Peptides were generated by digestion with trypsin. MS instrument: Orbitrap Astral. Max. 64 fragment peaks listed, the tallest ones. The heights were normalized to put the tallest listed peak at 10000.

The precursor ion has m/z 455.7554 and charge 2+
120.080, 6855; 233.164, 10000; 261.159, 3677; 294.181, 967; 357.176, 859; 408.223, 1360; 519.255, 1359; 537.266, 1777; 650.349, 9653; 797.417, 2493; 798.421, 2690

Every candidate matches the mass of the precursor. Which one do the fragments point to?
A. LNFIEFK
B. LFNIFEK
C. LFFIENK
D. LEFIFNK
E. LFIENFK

Answer: E (LFIENFK). The b and y ion matches total 2 for A, 3 for B, 4 for C, 4 for D and 6 for E.

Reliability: 0.99
Peak annotations: 120.080 immonium F, 233.164 a2, 261.159 b2, 294.181 y2, 357.176 IEN internal, 408.223 y3, 519.255 y4-18, 537.266 y4, 650.349 y5, 797.417 y6